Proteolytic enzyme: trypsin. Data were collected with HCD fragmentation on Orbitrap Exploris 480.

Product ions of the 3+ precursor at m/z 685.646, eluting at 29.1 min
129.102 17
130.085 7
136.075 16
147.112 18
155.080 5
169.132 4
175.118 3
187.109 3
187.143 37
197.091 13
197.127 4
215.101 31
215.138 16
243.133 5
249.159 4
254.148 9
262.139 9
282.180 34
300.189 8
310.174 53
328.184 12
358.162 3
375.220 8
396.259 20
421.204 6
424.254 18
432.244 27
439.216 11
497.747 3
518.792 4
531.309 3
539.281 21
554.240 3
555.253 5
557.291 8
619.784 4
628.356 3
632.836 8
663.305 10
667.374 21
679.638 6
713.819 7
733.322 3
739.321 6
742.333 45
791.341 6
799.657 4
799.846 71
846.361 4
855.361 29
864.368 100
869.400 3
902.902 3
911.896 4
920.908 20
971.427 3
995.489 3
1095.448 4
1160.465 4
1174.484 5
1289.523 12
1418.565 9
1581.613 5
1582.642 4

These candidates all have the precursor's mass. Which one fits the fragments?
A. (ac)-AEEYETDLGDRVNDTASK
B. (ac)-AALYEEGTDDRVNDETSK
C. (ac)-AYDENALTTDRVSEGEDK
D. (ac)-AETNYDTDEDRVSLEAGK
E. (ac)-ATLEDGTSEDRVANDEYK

E, i.e. (ac)-ATLEDGTSEDRVANDEYK.

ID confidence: firm, 99%
Labelled peaks:
147.11	y1
310.17	y2
439.22	y3
554.24	y4
739.32	y6
497.75	y8++
619.78	y10++
663.31	y11++
713.82	y12++
742.33	y13++
799.85	y14++
864.37	y15++
920.91	y16++
971.43	y17++
215.10	b2
328.18	b3
129.10	y1-H2O
130.09	y1-NH3
421.20	y3-H2O
733.32	y13-H2O++
855.36	y15-H2O++
911.90	y16-H2O++
197.09	b2-H2O
187.11	a2
300.19	a3
679.64	parent-H2O+++
187.14	internal TL-CO
197.13	internal TL-H2O
215.14	internal TL
243.13	internal LE
358.16	internal LED
136.08	immonium Y